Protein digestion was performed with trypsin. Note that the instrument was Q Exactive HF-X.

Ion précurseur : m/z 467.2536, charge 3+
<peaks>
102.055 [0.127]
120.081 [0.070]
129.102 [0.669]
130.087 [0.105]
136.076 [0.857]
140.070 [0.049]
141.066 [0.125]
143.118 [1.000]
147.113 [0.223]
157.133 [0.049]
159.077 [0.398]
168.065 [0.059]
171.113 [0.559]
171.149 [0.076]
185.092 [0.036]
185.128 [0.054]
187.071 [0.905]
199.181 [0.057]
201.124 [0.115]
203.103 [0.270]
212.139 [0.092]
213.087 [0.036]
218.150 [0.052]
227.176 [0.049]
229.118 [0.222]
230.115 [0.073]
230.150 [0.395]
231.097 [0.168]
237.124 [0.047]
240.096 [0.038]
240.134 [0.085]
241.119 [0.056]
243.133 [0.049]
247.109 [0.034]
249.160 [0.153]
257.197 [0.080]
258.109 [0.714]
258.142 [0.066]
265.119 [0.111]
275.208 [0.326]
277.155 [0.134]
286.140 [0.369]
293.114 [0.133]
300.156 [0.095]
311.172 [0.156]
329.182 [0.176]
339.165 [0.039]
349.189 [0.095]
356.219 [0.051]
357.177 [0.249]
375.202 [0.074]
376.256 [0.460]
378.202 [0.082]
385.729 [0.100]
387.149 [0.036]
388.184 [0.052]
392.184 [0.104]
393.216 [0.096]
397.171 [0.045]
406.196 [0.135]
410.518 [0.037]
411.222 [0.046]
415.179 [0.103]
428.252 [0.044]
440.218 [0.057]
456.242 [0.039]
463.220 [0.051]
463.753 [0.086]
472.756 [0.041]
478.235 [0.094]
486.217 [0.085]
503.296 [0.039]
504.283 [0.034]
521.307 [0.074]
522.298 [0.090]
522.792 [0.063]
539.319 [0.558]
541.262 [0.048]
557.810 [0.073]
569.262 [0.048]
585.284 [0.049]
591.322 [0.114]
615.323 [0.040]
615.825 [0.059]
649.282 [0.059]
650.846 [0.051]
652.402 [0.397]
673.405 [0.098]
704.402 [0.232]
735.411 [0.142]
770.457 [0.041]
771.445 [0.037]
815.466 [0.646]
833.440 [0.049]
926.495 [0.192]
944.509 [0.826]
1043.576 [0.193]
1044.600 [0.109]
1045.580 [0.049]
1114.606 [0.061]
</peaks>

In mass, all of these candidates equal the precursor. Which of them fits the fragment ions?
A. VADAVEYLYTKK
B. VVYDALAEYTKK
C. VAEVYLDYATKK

Option A, VADAVEYLYTKK. Matched b and y ions: 18 for A, 5 for B and 7 for C.

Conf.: confident
Fragment assignments:
143.118: a2
187.071: int. AD
136.076: immonium Y
944.509: y7
258.109: int. ADA
129.102: y1-18
815.466: y6
171.113: b2
539.319: y4
376.256: y3
159.077: int. AD-28
652.402: y5
230.150: int. TK
286.140: b3
275.208: y2
357.177: b4
147.113: y1
229.118: int. VE
1043.576: y8
926.495: y7-18
329.182: a4
249.160: int. YL-28
406.196: int. EYL
277.155: int. YL
293.114: int. EY
102.055: immonium E
201.124: int. VE-28
265.119: int. YT
130.087: y1-17
392.184: int. VEY
393.216: int. YTK
300.156: int. AVE
212.139: int. TK-18
463.753: y7-18(2+)
378.202: int. LYT
257.197: y2-18
375.202: int. YTK-18
521.307: y4-18
557.810: y9(2+)
258.142: a3
1114.606: y9
615.825: y10(2+) 13C
440.218: int. YLY
388.184: int. EYL-18
650.846: y11(2+)
463.220: int. AVEY
585.284: b6
569.262: int. EYLY
541.262: int. YLYT
237.124: int. YT-28
428.252: a5
472.756: y7(2+)
615.323: y10(2+)
456.242: b5
339.165: b4-18
247.109: int. YT-18
Looks chimeric with: TELLEMAK (2+), giving y2 218.150, b2 231.097, y3 349.189, y4 478.235, y6 704.402, y7 833.440